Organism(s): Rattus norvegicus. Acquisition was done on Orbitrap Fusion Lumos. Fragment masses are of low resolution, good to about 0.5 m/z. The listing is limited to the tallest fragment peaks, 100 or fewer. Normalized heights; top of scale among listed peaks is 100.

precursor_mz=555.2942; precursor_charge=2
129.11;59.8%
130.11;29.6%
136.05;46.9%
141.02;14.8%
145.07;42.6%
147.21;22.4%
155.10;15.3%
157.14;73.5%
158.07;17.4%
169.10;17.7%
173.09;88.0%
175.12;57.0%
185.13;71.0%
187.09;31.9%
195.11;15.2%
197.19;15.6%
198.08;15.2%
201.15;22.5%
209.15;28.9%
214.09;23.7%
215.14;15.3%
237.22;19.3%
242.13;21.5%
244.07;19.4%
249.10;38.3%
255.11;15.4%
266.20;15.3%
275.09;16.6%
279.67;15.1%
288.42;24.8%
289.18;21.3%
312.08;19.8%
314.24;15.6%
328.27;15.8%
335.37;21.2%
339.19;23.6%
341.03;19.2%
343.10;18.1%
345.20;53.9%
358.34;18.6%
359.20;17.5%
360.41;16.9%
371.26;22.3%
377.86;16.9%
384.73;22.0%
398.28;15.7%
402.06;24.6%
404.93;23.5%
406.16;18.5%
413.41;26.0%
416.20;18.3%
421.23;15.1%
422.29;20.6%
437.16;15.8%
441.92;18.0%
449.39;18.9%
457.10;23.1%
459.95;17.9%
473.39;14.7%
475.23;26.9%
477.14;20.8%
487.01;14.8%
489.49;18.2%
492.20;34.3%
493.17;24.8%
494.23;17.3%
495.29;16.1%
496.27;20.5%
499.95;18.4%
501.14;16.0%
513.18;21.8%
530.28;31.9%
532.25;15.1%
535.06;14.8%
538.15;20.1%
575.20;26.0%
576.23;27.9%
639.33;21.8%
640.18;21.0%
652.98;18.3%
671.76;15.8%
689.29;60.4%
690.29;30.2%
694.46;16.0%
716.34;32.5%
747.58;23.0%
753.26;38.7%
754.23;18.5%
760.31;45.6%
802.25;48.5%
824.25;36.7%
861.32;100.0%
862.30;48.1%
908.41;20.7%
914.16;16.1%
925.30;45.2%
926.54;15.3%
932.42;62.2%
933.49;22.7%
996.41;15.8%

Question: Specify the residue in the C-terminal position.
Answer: Arginine [R].

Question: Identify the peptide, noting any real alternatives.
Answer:
- IATANM[Oxidation]FGIR [0.99]

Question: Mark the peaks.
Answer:
m/z 157.14: a2
m/z 175.12: y1
m/z 185.13: b2
m/z 339.19: b4-18
m/z 345.20: y3
m/z 475.23: y4-17
m/z 492.20: y4
m/z 639.33: y5
m/z 753.26: y6
m/z 754.23: y6 iso1
m/z 824.25: y7
m/z 925.30: y8
m/z 996.41: y9

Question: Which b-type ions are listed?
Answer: b2.

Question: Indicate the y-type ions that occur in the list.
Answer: y1, y3, y4, y5, y6, y7, y8 and y9.

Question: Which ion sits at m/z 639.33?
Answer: The signal at m/z 639.33 corresponds to y5, namely the last 5 residues (MFGIR), charge 1+.